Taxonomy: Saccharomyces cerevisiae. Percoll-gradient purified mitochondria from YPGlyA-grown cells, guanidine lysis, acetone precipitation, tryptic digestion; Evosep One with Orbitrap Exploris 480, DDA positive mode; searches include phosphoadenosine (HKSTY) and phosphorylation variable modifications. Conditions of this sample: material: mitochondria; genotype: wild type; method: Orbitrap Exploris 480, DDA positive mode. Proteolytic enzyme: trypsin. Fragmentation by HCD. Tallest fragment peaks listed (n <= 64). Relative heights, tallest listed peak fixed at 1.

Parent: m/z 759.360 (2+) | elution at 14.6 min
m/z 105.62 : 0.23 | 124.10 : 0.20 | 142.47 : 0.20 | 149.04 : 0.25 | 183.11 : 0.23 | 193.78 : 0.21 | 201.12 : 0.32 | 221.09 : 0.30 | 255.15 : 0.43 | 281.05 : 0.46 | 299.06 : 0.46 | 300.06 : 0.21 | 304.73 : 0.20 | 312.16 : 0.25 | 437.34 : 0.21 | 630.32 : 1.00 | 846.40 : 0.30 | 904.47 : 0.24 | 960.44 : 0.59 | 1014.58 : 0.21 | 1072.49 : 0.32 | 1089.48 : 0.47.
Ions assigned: 183.11 b2-18 | 201.12 b2 | 312.16 b3-18 | 630.32 y5 | 846.40 y7 | 960.44 y8 | 1089.48 y9
Putative peptide: ISEVENTDPTQER
Reliability: 90%
Source protein: Malate dehydrogenase, mitochondrial (MDH1, P17505)
Protein positions: 176-188
Termini: one end was not made by the enzyme